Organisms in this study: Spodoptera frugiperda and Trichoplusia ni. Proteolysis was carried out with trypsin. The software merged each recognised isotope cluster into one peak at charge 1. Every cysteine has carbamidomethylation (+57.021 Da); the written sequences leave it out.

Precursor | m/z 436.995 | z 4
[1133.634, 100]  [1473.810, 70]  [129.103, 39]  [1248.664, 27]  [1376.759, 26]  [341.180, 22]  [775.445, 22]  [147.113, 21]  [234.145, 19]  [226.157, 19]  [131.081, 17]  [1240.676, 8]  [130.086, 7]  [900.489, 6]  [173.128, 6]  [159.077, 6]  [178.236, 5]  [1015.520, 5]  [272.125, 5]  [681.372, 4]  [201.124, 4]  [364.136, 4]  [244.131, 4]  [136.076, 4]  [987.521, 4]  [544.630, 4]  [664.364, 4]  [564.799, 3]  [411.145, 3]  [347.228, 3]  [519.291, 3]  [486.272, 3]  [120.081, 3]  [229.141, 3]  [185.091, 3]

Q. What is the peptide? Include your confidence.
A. ISAPKDPSADRFILSK
Posterior probability: 0.99
Alternative assignments: nothing close

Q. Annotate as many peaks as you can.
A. 120.081 F immonium, 129.103 y1-H2O, 130.086 y1-NH3, 131.081 SA-CO internal, 147.113 y1, 159.077 SA internal, 173.128 a2, 185.091 PS internal, 201.124 b2, 226.157 PK internal, 234.145 y2, 244.131 KD internal, 341.180 PKD internal, 347.228 y3, 544.630 y15+++, 1133.634 y10, 1248.664 y11, 1376.759 y12, 1473.810 y13

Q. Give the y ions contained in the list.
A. y1, y2, y3, y10, y11, y12, y13 and y15.